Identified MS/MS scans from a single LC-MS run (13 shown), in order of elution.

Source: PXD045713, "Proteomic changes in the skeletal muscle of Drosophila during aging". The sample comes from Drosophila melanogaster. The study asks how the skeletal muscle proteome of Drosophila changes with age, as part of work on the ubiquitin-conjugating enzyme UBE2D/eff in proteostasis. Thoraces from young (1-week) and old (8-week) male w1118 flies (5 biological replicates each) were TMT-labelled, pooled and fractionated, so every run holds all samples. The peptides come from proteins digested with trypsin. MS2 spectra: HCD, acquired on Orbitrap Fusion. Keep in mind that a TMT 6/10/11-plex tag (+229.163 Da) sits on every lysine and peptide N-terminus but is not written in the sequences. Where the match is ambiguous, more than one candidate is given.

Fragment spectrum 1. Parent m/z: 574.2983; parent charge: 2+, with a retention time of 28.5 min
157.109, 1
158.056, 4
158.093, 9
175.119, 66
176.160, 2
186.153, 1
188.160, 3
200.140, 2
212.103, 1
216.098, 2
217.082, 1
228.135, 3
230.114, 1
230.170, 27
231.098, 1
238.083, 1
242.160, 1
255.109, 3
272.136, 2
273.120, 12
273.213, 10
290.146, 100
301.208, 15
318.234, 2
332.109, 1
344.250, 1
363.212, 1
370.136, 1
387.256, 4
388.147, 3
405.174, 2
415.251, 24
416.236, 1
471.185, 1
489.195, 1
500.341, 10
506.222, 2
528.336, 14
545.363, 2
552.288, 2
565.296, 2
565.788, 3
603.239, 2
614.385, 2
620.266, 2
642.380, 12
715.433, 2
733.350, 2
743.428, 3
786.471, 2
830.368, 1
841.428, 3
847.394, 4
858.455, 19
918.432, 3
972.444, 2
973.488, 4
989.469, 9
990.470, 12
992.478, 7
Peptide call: ANLNTDDR
Confidence in the match: 99%
Ions assigned: y1 175.119, y2 290.146, y3 405.174, y4 506.222, y5 620.266, y6 733.350, y7 847.394, b1 301.208, b2 415.251, b3 528.336, b4 642.380, b5 743.428, b6 858.455, b7 973.488, y1-H2O 157.109, y1-NH3 158.093, y2-H2O 272.136, y2-NH3 273.120, y3-NH3 388.147, y4-NH3 489.195, y5-NH3 603.239, y7-NH3 830.368, b6-NH3 841.428, a1 273.213, a2 387.256, a3 500.341, a4 614.385, a5 715.433, parent-H2O²⁺ 565.296, parent-NH3²⁺ 565.788, NL-CO internal 200.140, NT internal 216.098, TD internal 217.082, NL internal 228.135, TDD internal 332.109, intact tag 230.170

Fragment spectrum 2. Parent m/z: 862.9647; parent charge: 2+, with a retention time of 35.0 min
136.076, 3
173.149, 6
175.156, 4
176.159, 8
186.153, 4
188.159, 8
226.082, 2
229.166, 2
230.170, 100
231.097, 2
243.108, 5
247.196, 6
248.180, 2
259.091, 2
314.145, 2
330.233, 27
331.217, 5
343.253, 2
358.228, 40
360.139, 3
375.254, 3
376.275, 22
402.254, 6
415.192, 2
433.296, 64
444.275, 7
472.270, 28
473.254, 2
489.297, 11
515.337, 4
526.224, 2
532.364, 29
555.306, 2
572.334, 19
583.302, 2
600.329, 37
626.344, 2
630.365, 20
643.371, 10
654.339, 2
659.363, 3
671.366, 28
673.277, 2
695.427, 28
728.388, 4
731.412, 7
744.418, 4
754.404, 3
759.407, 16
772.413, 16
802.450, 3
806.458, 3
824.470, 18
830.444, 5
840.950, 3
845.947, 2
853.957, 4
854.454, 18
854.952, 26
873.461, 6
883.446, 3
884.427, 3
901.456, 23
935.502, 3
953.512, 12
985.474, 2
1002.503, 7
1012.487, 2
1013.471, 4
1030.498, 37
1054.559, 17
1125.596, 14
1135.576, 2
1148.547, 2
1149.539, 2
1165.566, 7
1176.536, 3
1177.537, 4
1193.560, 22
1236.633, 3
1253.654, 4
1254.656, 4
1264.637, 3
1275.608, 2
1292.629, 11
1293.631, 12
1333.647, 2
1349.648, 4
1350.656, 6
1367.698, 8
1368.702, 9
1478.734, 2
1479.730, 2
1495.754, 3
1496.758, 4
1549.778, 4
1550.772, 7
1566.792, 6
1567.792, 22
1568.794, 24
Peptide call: QNQATEEYVGK
Confidence in the match: 99%
Ions assigned: y1 376.275, y2 433.296, y3 532.364, y4 695.427, y5 824.470, y6 953.512, y7 1054.559, y8 1125.596, y9 1253.654, y10 1367.698, b1 358.228, b2 472.270, b3 600.329, b4 671.366, b5 772.413, b6 901.456, b7 1030.498, b8 1193.560, b9 1292.629, b10 1349.648, y3-NH3 515.337, y5-H2O 806.458, y6-H2O 935.502, y9-NH3 1236.633, b3-NH3 583.302, b4-NH3 654.339, b5-H2O 754.404, b6-H2O 883.446, b6-NH3 884.427, b7-H2O 1012.487, b7-NH3 1013.471, b8-NH3 1176.536, b9-NH3 1275.608, a1 330.233, a2 444.275, a3 572.334, a4 643.371, a5 744.418, a6 873.461, a7 1002.503, a8 1165.566, a9 1264.637, parent-H2O²⁺ 853.957, parent-NH3²⁺ 854.454, TE internal 231.097, NQ internal 243.108, EE internal 259.091, NQA internal 314.145, TEE internal 360.139, NQAT internal 415.192, Y immonium 136.076, intact tag 230.170, parent-NH3²⁺ M+1 854.952, b8-NH3 M+1 1177.537, y9 M+1 1254.656, b9 M+1 1293.631, b10 M+1 1350.656, y10 M+1 1368.702

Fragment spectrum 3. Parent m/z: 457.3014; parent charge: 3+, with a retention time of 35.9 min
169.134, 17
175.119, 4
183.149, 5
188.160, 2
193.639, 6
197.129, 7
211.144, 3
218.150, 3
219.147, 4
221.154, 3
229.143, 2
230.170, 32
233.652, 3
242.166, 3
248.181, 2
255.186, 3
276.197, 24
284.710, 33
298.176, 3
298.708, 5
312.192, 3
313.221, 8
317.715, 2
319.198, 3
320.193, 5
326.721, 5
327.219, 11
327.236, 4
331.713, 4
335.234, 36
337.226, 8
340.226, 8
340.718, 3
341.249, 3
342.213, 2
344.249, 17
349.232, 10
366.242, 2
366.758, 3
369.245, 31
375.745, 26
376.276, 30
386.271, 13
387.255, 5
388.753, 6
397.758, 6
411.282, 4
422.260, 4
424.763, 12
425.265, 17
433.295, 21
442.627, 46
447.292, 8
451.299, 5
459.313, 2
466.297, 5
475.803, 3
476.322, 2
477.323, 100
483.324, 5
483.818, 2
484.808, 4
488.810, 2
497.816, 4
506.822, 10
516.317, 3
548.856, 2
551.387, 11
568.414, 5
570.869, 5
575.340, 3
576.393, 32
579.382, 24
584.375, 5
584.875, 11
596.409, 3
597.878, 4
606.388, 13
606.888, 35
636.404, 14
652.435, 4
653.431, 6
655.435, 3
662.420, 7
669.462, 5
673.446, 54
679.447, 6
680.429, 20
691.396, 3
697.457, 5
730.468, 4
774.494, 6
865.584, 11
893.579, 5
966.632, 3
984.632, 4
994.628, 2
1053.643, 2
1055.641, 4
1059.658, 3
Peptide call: RPITPVTK
Confidence in the match: 99%
Ions assigned: y1 376.276, y2 477.323, y3 576.393, y4 673.446, y4²⁺ 337.226, y5 774.494, y7 984.632, b1 386.271, b1²⁺ 193.639, b2 483.324, b2²⁺ 242.166, b3 596.409, b3²⁺ 298.708, b4 697.457, b4²⁺ 349.232, b5²⁺ 397.758, b6 893.579, b6²⁺ 447.292, b7 994.628, b7²⁺ 497.816, y2-H2O 459.313, y4-H2O 655.435, y7-H2O²⁺ 483.818, b2-NH3 466.297, b2-NH3²⁺ 233.652, b3-NH3 579.382, b4-H2O 679.447, b4-NH3 680.429, b4-H2O²⁺ 340.226, b4-NH3²⁺ 340.718, b5-H2O²⁺ 388.753, b7-H2O²⁺ 488.810, a3 568.414, a4 669.462, a6 865.584, a7 966.632, parent-H2O³⁺ 451.299, PV-CO internal 169.134, PI-CO internal 183.149, PV internal 197.129, PI internal 211.144, TPV internal 298.176, PIT internal 312.192, intact tag 230.170

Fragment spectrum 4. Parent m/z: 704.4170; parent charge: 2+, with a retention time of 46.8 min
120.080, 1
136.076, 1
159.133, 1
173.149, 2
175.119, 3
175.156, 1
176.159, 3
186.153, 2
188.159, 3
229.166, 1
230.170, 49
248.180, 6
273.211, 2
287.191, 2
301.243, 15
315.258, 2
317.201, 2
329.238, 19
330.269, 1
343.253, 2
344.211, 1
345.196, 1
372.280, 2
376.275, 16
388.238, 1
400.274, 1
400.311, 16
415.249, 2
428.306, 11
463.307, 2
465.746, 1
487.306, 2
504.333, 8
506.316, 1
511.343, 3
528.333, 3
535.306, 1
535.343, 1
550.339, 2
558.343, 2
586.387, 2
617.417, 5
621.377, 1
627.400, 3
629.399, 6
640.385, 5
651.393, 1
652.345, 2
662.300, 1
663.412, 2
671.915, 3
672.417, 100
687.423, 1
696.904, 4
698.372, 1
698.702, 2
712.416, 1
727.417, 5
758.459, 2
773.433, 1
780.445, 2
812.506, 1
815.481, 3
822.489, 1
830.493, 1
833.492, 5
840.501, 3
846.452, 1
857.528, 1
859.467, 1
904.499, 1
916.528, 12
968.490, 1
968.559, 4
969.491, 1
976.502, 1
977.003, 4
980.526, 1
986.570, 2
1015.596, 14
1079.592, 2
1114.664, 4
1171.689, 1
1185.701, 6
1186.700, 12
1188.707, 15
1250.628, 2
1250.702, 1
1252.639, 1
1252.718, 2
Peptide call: VVM(ox)ESLQK
Confidence in the match: 99%
Ions assigned: y1 376.275, y2 504.333, y3 617.417, y5 833.492, y6 980.526, y7 1079.592, b1 329.238, b2 428.306, b6 904.499, y2-NH3 487.306, y4-NH3 687.423, y4-NH3²⁺ 344.211, y5-H2O 815.481, y6-CH4SO 916.528, y7-CH4SO 1015.596, b3-CH4SO 511.343, b4-CH4SO 640.385, b5-CH4SO 727.417, b6-CH4SO 840.501, b7-CH4SO 968.559, a1 301.243, a2 400.311, parent-CH4SO²⁺ 672.417, intact tag 230.170

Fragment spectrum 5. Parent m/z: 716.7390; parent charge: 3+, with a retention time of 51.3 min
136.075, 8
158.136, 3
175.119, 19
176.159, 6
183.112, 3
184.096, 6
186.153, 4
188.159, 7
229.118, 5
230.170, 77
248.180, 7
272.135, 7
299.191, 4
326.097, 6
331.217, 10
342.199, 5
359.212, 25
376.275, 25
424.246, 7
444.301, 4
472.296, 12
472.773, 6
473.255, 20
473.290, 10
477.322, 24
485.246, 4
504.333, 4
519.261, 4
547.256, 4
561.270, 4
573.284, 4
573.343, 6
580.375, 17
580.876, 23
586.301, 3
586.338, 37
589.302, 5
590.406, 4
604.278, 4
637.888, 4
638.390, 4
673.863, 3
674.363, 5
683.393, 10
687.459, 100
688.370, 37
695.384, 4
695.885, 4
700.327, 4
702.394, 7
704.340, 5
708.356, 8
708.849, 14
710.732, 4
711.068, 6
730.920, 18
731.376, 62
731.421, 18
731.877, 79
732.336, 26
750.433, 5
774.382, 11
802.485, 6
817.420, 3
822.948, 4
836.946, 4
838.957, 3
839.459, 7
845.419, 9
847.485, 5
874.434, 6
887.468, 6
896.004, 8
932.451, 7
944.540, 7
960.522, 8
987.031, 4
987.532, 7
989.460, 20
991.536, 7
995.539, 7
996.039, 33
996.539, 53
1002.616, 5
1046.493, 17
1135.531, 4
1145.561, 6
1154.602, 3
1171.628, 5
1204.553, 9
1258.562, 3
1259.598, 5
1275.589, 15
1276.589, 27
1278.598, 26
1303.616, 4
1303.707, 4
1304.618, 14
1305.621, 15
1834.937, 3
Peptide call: ELTDGEDKDPITK
Confidence in the match: 99%
Ions assigned: y1 376.275, y2 477.322, y3 590.406, y4 687.459, y5 802.485, y6²⁺ 580.375, y7²⁺ 637.888, y9²⁺ 730.920, y11²⁺ 838.957, b1 359.212, b2 472.296, b3 573.343, b4 688.370, b6 874.434, b7 989.460, b8²⁺ 673.863, b9²⁺ 731.376, a1 331.217, a2 444.301, parent-H2O³⁺ 710.732, parent-NH3³⁺ 711.068, intact tag 230.170, y6²⁺ M+1 580.876, y7²⁺ M+1 638.390, b8²⁺ M+1 674.363, y9²⁺ M+1 731.421, b9²⁺ M+1 731.877, y11²⁺ M+1 839.459

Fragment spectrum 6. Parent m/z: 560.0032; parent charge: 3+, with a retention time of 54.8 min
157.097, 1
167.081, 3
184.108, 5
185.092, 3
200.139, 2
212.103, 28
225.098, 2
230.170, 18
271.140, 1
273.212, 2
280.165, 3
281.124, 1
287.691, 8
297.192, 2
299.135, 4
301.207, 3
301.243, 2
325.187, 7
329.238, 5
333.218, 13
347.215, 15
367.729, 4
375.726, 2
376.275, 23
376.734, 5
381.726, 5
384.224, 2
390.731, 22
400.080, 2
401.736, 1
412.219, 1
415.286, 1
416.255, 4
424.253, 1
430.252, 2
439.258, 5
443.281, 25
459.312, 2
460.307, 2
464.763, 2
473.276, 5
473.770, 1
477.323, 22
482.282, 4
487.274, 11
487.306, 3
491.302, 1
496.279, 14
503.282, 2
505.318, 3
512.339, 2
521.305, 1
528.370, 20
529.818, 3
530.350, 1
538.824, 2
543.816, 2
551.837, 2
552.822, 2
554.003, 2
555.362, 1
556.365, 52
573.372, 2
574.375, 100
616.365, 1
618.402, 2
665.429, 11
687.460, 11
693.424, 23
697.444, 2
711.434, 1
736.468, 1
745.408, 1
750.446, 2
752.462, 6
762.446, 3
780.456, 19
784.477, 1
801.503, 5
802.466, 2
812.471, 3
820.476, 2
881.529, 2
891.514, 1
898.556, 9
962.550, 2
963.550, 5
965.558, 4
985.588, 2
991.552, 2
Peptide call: VNLHSPNLPTK
Confidence in the match: 99%
Ions assigned: y1 376.275, y2 477.323, y3 574.375, y3²⁺ 287.691, y4 687.460, y5 801.503, y6 898.556, y7 985.588, b1 329.238, b2 443.281, b3 556.365, b4 693.424, b4²⁺ 347.215, b5 780.456, b5²⁺ 390.731, b6²⁺ 439.258, b7 991.552, b7²⁺ 496.279, b8²⁺ 552.822, y2-H2O 459.312, y5-NH3 784.477, y6-NH3 881.529, b5-H2O 762.446, b5-H2O²⁺ 381.726, b6-H2O²⁺ 430.252, b7-H2O²⁺ 487.274, b8-H2O²⁺ 543.816, a1 301.243, a2 415.286, a3 528.370, a4 665.429, a5 752.462, a7 963.550, parent-H2O³⁺ 554.003, SP-CO internal 157.097, SP-H2O internal 167.081, PN-CO internal 184.108, SP internal 185.092, PN internal 212.103, HS internal 225.098, SPN-H2O internal 281.124, SPN internal 299.135, PNL internal 325.187, SPNL internal 412.219, intact tag 230.170

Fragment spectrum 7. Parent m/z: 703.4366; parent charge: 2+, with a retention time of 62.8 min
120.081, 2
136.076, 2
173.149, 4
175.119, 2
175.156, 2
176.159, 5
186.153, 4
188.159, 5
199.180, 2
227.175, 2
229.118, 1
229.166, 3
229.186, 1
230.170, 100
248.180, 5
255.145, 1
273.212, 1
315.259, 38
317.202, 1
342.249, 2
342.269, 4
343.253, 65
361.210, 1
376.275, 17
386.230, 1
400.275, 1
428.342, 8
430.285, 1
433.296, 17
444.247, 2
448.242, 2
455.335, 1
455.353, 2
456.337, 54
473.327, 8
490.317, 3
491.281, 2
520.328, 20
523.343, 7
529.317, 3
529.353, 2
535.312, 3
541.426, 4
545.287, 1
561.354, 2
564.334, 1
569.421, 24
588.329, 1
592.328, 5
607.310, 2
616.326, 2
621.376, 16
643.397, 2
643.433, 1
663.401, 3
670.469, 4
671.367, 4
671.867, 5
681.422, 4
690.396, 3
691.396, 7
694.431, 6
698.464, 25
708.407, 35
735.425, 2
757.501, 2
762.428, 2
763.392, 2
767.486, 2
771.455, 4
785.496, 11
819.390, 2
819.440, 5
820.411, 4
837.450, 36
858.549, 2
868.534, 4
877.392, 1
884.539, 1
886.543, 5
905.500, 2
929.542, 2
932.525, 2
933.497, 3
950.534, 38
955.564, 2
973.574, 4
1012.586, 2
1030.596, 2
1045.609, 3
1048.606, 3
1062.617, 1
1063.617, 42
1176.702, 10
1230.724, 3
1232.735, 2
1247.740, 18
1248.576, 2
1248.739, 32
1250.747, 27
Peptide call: IIIESTSGK
Confidence in the match: 99%
Ions assigned: y1 376.275, y2 433.296, y3 520.328, y4 621.376, y5 708.407, y6 837.450, y7 950.534, y8 1063.617, b1 343.253, b2 456.337, b3 569.421, b4 698.464, b5 785.496, b6 886.543, b7 973.574, b8 1030.596, y5-H2O 690.396, y6-H2O 819.440, y7-H2O 932.525, y8-H2O 1045.609, b5-H2O 767.486, b6-H2O 868.534, b7-H2O 955.564, b8-H2O 1012.586, a1 315.259, a2 428.342, a3 541.426, a4 670.469, a5 757.501, a6 858.549, parent-H2O²⁺ 694.431, II-CO internal 199.180, II internal 227.175, intact tag 230.170

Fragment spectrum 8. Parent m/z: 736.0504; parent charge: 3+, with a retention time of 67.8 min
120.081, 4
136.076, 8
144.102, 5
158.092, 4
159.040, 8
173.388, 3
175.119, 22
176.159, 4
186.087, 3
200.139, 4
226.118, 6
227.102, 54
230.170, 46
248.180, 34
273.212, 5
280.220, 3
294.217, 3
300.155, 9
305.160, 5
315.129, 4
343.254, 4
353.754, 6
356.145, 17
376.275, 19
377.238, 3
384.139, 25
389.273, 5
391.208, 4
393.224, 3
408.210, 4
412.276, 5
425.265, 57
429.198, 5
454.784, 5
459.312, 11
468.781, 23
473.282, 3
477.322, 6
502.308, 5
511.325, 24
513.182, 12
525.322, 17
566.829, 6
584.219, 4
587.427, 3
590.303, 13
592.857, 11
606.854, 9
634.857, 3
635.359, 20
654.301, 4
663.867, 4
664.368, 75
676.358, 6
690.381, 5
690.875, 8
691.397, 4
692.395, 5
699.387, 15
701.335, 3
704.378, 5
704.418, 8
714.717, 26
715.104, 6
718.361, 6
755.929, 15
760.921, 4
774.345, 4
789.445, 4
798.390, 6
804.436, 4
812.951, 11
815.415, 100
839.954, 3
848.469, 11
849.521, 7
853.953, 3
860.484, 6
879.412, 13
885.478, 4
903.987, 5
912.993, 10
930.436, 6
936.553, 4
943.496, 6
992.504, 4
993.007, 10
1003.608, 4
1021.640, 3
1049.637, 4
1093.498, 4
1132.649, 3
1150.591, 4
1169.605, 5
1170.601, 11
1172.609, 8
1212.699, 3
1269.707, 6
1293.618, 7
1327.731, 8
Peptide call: KFDSLYDPQGGM(ox)AFR
Confidence in the match: 99%
Ions assigned: y1 175.119, y3 393.224, y6 654.301, y8 879.412, b1 587.427, b1²⁺ 294.217, b3 849.521, b3²⁺ 425.265, b4 936.553, b4²⁺ 468.781, b5 1049.637, b5²⁺ 525.322, b6 1212.699, b6²⁺ 606.854, b7 1327.731, b7²⁺ 664.368, y1-NH3 158.092, y2-NH3 305.160, y6-CH4SO 590.303, y7-CH4SO 718.361, y8-CH4SO 815.415, y9-CH4SO 930.436, y10-CH4SO 1093.498, y12-CH4SO 1293.618, b8-NH3²⁺ 704.378, a5 1021.640, parent-CH4SO³⁺ 714.717, F immonium 120.081, Y immonium 136.076, intact tag 230.170

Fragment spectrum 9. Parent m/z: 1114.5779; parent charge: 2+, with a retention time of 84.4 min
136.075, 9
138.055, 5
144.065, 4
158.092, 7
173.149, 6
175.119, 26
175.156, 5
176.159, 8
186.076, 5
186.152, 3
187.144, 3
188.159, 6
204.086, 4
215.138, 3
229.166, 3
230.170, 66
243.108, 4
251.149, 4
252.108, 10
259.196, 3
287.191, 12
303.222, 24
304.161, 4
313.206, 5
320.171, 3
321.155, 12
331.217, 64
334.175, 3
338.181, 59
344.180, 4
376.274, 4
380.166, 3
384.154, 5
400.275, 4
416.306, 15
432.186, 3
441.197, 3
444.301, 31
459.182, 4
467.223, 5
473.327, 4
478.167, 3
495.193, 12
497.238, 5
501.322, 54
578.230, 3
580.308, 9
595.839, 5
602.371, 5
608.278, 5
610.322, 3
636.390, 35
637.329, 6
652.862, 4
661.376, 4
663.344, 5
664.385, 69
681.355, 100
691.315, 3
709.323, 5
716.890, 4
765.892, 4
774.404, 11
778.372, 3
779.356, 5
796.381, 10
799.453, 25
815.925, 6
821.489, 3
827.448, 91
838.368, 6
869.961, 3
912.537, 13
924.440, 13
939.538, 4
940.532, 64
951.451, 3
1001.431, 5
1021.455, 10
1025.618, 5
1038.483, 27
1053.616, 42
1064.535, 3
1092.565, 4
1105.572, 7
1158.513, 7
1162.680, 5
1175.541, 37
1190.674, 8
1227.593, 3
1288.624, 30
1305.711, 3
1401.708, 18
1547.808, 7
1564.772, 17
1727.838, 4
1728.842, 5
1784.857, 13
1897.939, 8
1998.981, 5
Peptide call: TLGYYILHNQDTLEYR
Confidence in the match: 99%
Ions assigned: y1 175.119, y2 338.181, y3 467.223, y4 580.308, y5 681.355, y6 796.381, y7 924.440, y8 1038.483, y9 1175.541, y10 1288.624, y11 1401.708, y12 1564.772, y13 1727.838, y14 1784.857, y15 1897.939, b1 331.217, b2 444.301, b3 501.322, b4 664.385, b5 827.448, b6 940.532, b7 1053.616, b8 1190.674, b8²⁺ 595.839, b9²⁺ 652.862, b10²⁺ 716.890, b11 1547.808, b11²⁺ 774.404, y1-NH3 158.092, y2-H2O 320.171, y2-NH3 321.155, y5-H2O 663.344, y6-H2O 778.372, y6-NH3 779.356, y8-NH3 1021.455, y9-NH3 1158.513, b11-NH3²⁺ 765.892, b12-H2O²⁺ 815.925, a1 303.222, a2 416.306, a3 473.327, a4 636.390, a5 799.453, a6 912.537, a7 1025.618, a8 1162.680, parent-H2O²⁺ 1105.572, TL-CO internal 187.144, TL internal 215.138, NQ internal 243.108, LH internal 251.149, HN internal 252.108, LGY internal 334.175, TLE internal 344.180, HNQ internal 380.166, GYY internal 384.154, NQDT internal 459.182, HNQD internal 495.193, LGYY internal 497.238, Y immonium 136.075, intact tag 230.170, y13 M+1 1728.842

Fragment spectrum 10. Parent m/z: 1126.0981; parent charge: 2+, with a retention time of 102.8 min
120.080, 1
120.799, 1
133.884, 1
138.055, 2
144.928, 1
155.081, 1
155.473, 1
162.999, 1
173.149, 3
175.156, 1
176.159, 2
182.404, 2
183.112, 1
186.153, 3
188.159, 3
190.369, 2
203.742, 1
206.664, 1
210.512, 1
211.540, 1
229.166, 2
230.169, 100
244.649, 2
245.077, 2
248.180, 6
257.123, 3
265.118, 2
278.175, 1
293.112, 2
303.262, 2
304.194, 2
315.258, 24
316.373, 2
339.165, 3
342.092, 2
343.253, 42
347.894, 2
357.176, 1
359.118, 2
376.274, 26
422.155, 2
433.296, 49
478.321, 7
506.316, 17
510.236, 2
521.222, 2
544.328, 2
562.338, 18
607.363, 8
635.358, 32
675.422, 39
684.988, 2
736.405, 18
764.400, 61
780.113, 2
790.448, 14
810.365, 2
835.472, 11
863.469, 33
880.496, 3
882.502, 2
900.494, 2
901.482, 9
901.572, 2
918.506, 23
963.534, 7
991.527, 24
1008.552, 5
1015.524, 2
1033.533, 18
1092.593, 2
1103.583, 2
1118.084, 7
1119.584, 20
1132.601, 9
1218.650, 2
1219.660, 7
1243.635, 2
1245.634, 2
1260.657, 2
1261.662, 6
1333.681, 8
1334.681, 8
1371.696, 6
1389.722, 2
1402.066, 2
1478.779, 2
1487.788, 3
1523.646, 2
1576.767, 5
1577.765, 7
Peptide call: LYEEVQQVDQDLEGK
Confidence in the match: 99%
Ions assigned: y1 376.274, y2 433.296, y3 562.338, y4 675.422, y5 790.448, y6 918.506, y7 1033.533, y8 1132.601, y9 1260.657, y11 1487.788, b1 343.253, b2 506.316, b3 635.358, b4 764.400, b5 863.469, b6 991.527, b7 1119.584, b8 1218.650, b9 1333.681, b11 1576.767, y3-H2O 544.328, y6-H2O 900.494, y6-NH3 901.482, y7-H2O 1015.524, y9-NH3 1243.635, y10-NH3 1371.696, a1 315.258, a2 478.321, a3 607.363, a4 736.405, a5 835.472, a6 963.534, QQ internal 257.123, YE-CO internal 265.118, YE internal 293.112, EVQ-H2O internal 339.165, EVQ internal 357.176, DQD internal 359.118, YEE internal 422.155, YEEV internal 521.222, intact tag 230.169, b9 M+1 1334.681, b11 M+1 1577.765

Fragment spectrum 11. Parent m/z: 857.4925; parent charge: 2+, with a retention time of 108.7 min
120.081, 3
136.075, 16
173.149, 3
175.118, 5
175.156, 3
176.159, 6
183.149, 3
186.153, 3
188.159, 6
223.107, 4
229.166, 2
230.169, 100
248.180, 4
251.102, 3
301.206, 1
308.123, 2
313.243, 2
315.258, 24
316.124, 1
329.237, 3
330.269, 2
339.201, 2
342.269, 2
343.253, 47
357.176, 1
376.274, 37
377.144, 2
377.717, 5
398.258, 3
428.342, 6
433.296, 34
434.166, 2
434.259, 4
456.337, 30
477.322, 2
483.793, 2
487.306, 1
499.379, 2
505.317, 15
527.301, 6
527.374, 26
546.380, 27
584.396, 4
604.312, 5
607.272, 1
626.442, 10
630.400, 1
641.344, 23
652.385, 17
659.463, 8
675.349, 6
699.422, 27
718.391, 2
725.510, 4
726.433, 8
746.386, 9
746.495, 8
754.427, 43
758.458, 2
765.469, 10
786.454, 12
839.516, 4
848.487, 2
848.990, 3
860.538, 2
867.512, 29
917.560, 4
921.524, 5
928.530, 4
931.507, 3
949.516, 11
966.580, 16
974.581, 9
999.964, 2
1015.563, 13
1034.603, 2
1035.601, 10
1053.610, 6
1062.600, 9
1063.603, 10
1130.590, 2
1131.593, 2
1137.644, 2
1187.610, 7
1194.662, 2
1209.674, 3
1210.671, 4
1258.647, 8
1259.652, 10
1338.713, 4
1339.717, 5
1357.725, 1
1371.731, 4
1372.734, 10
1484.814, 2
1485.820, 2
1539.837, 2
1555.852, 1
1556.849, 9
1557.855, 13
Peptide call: LLAGDSYLFEK
Confidence in the match: 99%
Ions assigned: y1 376.274, y2 505.317, y3 652.385, y4 765.469, y5 928.530, y6 1015.563, y7 1130.590, y8 1187.610, y9 1258.647, y10 1371.731, b1 343.253, b2 456.337, b3 527.374, b4 584.396, b5 699.422, b6 786.454, b7 949.516, b8 1062.600, b9 1209.674, b10 1338.713, y2-H2O 487.306, b7-H2O 931.507, a1 315.258, a2 428.342, a3 499.379, a6 758.458, a7 921.524, a8 1034.603, parent-H2O²⁺ 848.487, LAGD internal 357.176, F immonium 120.081, Y immonium 136.075, intact tag 230.169, parent-H2O²⁺ M+1 848.990, b8 M+1 1063.603, y7 M+1 1131.593, y9 M+1 1259.652, b10 M+1 1339.717

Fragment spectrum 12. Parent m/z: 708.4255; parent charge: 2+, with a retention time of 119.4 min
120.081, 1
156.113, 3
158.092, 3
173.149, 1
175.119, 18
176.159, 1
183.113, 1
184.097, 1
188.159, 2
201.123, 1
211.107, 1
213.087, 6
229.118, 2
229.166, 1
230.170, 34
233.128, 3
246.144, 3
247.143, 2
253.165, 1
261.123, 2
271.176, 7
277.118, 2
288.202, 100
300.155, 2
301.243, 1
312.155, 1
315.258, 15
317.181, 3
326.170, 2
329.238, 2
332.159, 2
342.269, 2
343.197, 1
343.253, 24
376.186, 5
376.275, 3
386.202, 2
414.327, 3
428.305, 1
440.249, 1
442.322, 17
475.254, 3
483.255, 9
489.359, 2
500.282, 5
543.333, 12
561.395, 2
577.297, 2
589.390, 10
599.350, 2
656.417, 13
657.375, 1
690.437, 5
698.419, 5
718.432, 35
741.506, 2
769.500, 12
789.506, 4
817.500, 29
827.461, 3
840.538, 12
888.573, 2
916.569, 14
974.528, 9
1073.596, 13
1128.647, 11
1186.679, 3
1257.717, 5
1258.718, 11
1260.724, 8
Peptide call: IVFEVVPDLR
Confidence in the match: 99%
Ions assigned: y1 175.119, y2 288.202, y4 500.282, y5 599.350, y6 698.419, y7 827.461, y8 974.528, y9 1073.596, b1 343.253, b2 442.322, b3 589.390, b4 718.432, b5 817.500, b6 916.569, b8 1128.647, y1-NH3 158.092, y2-NH3 271.176, y3-NH3 386.202, y4-NH3 483.255, a1 315.258, a2 414.327, a3 561.395, a4 690.437, a5 789.506, a6 888.573, EV-CO internal 201.123, EV-H2O internal 211.107, PD internal 213.087, EV internal 229.118, VF internal 247.143, FE internal 277.118, VPD internal 312.155, PDL internal 326.170, VFE internal 376.186, VFEV internal 475.254, F immonium 120.081, intact tag 230.170

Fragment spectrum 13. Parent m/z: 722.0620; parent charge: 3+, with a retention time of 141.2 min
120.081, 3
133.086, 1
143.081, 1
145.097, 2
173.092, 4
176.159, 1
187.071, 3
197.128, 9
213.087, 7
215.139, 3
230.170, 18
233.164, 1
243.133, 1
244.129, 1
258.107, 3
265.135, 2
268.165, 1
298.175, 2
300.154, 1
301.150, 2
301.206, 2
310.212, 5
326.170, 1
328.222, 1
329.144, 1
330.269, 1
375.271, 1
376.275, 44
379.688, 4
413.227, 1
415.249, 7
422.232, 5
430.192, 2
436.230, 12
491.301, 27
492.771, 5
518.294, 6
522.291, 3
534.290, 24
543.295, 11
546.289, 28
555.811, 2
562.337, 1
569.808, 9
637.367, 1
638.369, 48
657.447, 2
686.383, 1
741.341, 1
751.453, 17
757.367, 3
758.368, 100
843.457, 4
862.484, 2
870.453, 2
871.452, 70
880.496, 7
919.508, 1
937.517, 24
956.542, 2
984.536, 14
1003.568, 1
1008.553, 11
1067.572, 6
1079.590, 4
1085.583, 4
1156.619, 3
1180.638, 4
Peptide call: ANMPDIITAAGELFDK
Confidence in the match: 99%
Ions assigned: y1 376.275, y2 491.301, y3 638.369, y4 751.453, y5 880.496, y6 937.517, y7 1008.553, y8 1079.590, y9 1180.638, b1 301.206, b2 415.249, b3 546.289, b5 758.368, b6 871.452, b7 984.536, b8 1085.583, b9 1156.619, y5-H2O 862.484, y6-H2O 919.508, b5-NH3 741.341, b8-H2O 1067.572, a3 518.294, a6 843.457, a7 956.542, AA internal 143.081, TA-CO internal 145.097, TA internal 173.092, GE internal 187.071, IT-H2O internal 197.128, PD internal 213.087, IT internal 215.139, EL internal 243.133, TAA internal 244.129, AGE internal 258.107, GEL internal 300.154, TAAG internal 301.150, IIT-H2O internal 310.212, PDI internal 326.170, IIT internal 328.222, AAGE internal 329.144, F immonium 120.081, intact tag 230.170